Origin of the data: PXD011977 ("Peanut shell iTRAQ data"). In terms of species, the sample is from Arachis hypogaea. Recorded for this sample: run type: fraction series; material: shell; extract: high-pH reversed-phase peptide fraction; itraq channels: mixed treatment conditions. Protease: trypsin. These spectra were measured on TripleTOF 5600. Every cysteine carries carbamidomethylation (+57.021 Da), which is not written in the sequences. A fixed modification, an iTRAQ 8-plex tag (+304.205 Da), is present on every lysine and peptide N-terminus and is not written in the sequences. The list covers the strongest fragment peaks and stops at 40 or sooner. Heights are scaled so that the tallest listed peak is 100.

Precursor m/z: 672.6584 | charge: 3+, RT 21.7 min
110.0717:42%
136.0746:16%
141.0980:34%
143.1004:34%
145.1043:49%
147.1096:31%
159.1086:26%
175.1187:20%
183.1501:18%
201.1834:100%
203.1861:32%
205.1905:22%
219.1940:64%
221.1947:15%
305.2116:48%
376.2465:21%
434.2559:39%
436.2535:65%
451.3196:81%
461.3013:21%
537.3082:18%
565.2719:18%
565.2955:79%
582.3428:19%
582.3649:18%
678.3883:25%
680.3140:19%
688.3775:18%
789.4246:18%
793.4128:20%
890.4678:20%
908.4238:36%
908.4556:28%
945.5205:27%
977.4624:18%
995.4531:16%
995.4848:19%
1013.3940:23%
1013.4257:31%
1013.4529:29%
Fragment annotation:
y1 +R	175.1187
y6	688.3775
y7 +T	789.4246
y8 +T	890.4678
b1 +E	434.2559
b2 +M	565.2955
b3 +D	680.3140
b6 +SMD	1013.4257
a2	537.3082
intact tag	305.2116
Best hit: EMDSMDITTNAINTR
Conf.: 99%
Runners-up: n/a
Modified residues: only the fixed ones
Formula: C74[13C]7H138N23[15N]O31S2
Calculated monoisotopic mass: 2014.9606 Da
Measured neutral mass: 2014.953 Da